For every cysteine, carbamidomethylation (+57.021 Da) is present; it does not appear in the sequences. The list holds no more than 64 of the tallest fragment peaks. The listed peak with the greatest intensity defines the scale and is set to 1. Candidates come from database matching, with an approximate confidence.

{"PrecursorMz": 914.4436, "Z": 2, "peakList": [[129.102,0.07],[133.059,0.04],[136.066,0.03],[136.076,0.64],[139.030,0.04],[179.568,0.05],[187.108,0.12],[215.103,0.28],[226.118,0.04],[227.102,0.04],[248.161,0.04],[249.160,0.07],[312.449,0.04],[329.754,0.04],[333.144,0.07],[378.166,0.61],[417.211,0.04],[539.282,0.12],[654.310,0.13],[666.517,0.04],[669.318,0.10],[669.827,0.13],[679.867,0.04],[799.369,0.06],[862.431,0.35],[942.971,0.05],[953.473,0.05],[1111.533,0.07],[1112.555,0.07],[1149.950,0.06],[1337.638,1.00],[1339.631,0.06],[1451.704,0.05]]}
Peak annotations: 1337.638 = y11; 136.076 = immonium Y; 378.166 = b3; 215.103 = b2; 654.310 = y5; 539.282 = y4; 187.108 = a2; 669.318 = y11^2; 1111.533 = y9; 129.102 = y1-18; 953.473 = y7; 227.102 = int(PE); 248.161 = y2
Candidate: DVYLPEGTWIDYQTK, high
Elemental formula: C85H122N18O27
Calculated mass: 1826.8727 Da
Share of listed intensity explained: 70%
Cleavages seen: 8 of 14
Neutral mass: 1826.873 Da
Residues whose order the peaks leave open: D1-V2, P5-E6, G7-T8, W9-I10, Y12-Q13, T14-K15

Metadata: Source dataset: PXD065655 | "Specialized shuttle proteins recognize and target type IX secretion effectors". Organism: Flavobacterium johnsoniae. Experimental condition: strain: CJ1827 (streptomycin-resistant derivative of ATCC 17061); material: cell lysate; medium: Casitone Yeast Extract (CYE); extract: anti-GFP co-immunoprecipitation after DSSO cross-linking. Digested with trypsin. Acquisition instrument: Q Exactive Plus. The software merged each recognised isotope cluster into one peak at charge 1.